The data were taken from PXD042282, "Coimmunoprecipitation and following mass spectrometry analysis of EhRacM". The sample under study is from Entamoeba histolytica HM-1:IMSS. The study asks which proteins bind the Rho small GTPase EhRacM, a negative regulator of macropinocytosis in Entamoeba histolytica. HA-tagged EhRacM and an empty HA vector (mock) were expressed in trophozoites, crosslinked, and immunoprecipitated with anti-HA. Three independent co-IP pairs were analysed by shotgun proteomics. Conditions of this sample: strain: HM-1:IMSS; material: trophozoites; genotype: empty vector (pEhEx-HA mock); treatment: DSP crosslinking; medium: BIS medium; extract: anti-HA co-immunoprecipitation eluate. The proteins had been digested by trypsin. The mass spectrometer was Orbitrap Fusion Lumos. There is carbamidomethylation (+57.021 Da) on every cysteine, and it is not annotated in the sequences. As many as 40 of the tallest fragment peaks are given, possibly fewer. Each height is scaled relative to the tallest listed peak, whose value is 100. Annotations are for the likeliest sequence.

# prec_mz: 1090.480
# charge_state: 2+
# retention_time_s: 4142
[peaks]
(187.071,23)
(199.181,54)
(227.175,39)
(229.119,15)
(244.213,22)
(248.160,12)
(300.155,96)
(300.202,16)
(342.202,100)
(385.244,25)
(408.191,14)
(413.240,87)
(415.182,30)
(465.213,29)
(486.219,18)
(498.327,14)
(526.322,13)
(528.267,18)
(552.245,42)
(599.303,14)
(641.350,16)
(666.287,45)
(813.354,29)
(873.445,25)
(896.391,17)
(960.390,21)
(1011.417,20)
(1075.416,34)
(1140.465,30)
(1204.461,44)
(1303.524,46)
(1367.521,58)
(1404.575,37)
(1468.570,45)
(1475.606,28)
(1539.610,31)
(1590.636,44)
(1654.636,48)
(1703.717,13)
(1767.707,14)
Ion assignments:
ion	m/z
y2 +TK	248.160
y3 +C	408.191
y4 +G	465.213
y5 +S	552.245
y6 +N	666.287
y7 +F	813.354
y8 +M(+15.99)	960.390
y9 +D	1075.416
y10 +E	1204.461
y11 +Y	1367.521
y12 +T	1468.570
y13 +A	1539.610
y14 +D	1654.636
y15 +L	1767.707
b2 +LL	227.175
b3 +D	342.202
b4 +A	413.240
b5 +L	526.322
b6 +D	641.350
y8-CH4SO	896.391
y9-CH4SO	1011.417
y10-CH4SO	1140.465
y11-CH4SO	1303.524
y12-CH4SO	1404.575
y13-CH4SO	1475.606
y14-CH4SO	1590.636
y15-CH4SO	1703.717
a2	199.181
a4	385.244
a5	498.327
internal-DA	187.071
internal-LD	229.119
internal-LDA	300.155
internal-DALD	415.182
Candidate peptides: {"LLDALDATYEDM(+15.99)FNSGCTK": 0.99}
Mods: oxidation on M12; Matched intensity: 92%; Backbone bonds with an ion: 16 of 18; Taxon: Entamoeba histolytica